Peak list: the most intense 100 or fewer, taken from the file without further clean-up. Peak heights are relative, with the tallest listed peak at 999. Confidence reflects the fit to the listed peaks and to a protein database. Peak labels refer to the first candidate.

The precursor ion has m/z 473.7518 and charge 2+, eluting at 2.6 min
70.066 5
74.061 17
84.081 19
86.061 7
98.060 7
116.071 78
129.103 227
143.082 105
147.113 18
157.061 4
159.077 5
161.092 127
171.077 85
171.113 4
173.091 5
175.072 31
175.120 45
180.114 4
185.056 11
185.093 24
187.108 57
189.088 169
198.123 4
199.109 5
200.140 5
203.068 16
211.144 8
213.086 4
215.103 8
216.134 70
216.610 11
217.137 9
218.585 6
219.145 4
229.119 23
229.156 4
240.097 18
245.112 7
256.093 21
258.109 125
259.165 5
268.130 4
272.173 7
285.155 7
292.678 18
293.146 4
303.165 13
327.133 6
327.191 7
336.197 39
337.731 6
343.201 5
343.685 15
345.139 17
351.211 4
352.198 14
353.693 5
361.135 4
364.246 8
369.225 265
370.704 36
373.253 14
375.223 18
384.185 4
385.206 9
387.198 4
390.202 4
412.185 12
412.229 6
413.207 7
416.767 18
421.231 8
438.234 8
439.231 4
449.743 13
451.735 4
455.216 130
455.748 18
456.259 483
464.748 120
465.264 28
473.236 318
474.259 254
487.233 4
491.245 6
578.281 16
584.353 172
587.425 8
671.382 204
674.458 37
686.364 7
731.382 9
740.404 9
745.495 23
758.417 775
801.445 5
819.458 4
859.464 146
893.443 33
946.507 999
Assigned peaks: 175.120 = y1, 272.173 = y2, 369.225 = y3, 456.259 = y4, 584.353 = y5, 292.678 = y5^2+, 671.382 = y6, 336.197 = y6^2+, 758.417 = y7, 859.464 = y8, 189.088 = b2, 491.245 = b5, 578.281 = b6, 352.198 = y3-17, 439.231 = y4-17, 327.191 = y6-18^2+, 740.404 = y7-18, 370.704 = y7-18^2+, 421.231 = y8-18^2+, 171.077 = b2-18, 258.109 = b3-18, 345.139 = b4-18, 161.092 = a2, 464.748 = prec-18^2+, 157.061 = internal SS-18, 175.072 = internal SS, 185.093 = internal SP, 198.123 = internal SK-18, 216.134 = internal SK, 285.155 = internal SSK-18, 303.165 = internal SSK, 390.202 = internal SSKS, 70.066 = imm P, 74.061 = imm T, 84.081 = imm K-17, 217.137 = internal SK iso1
Leading candidate: STSSKSPPR
Chance of being right: 99%
Also possible: n/a
Modified residues: none
Theoretical neutral mass: 945.4880 Da
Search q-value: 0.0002
Protein: General transcription factor II-I (GTF2I, P78347)
Protein's organism: Homo sapiens
Stretches of unproven order: none

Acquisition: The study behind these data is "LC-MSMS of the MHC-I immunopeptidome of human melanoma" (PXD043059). Sample origin: Homo sapiens. Sample details: extract: MHC class I immunoprecipitated peptides. No protease step here; the peptides were measured undigested. The peptides were measured on orbitrap.